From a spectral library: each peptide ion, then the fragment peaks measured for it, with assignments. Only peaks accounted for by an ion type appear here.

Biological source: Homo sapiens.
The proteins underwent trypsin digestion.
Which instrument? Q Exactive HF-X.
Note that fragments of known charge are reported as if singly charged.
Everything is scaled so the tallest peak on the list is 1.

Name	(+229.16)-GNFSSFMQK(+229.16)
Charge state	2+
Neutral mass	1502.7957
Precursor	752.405
mass,Relative,annotation
120.081,0.049,F immonium
230.171,1.000,intact tag
287.192,0.039,b(1)
376.276,0.208,y(1)
401.235,0.055,b(2)
504.335,0.055,y(2)
520.308,0.052,a(3)
548.304,0.032,b(3)
635.337,0.031,b(4)
635.376,0.040,y(3)
722.366,0.055,b(5)
841.442,0.040,a(6)
869.428,0.042,b(6)
956.508,0.043,y(6)
1000.477,0.040,b(7)
1128.535,0.039,b(8)
1503.806,0.461,prec
//
Match probability: 99%

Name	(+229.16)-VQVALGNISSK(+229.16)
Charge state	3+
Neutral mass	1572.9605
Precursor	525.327
mass,Relative,annotation
101.071,0.074,Q immonium
230.170,0.872,intact tag
301.244,0.075,a(1)
329.239,0.282,b(1)
376.275,0.903,y(1)
457.297,0.491,b(2)
463.307,0.480,y(2)
528.370,0.116,a(3)
550.339,1.000,y(3)
556.365,0.660,b(3)
627.403,0.920,b(4)
740.486,0.165,b(5)
797.508,0.253,b(6)
911.551,0.282,b(7)
//
Match probability: 99%

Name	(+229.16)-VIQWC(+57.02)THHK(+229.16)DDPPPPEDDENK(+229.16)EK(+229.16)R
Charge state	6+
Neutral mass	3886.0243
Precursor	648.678
mass,Relative,annotation
101.071,0.033,Q immonium
110.071,0.210,H immonium
133.043,0.032,C(cam) immonium
159.092,0.099,W immonium
167.118,0.030,internal-PP-CO
175.119,0.044,y(1)
195.113,0.029,internal-PP
230.170,0.237,intact tag
266.692,0.026,y(2)²⁺
329.238,0.044,b(1)
442.323,0.066,b(2)
550.310,0.025,b(9)³⁺
570.381,0.161,b(3)
688.900,0.040,y(7)²⁺
725.379,0.186,internal-HK(+229.16)DD
746.411,0.034,y(8)²⁺
756.461,0.032,b(4)
1017.537,0.052,b(6)
1154.597,0.064,b(7)
1261.761,0.129,y(6)
1376.789,0.115,y(7)
1491.815,0.035,y(8)
1620.859,0.028,y(9)
1717.912,0.501,y(10)
1796.944,0.045,y(11)-H2O
1814.965,1.000,y(11)
1860.953,0.091,b(11)-H2O
1878.967,0.637,b(11)
1912.017,0.447,y(12)
1944.022,0.896,prec²⁺
1976.019,0.093,b(12)
2009.070,0.228,y(13)
//
Match probability: 99%

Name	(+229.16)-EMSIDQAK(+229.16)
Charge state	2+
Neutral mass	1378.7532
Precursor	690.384
mass,Relative,annotation
101.071,0.023,Q immonium
230.170,0.574,intact tag
331.218,0.051,a(1)
359.213,0.139,b(1)
376.276,0.275,y(1)
430.286,0.031,y(2)-NH3
447.313,0.055,y(2)
490.253,0.046,b(2)
575.371,0.091,y(3)
577.286,0.065,b(3)
681.377,0.036,prec-H2O²⁺
805.397,0.147,b(5)
905.461,0.024,a(6)
933.455,0.083,b(6)
1004.484,0.032,b(7)
1021.553,0.028,y(7)
1379.762,1.000,prec
//
Match probability: 99%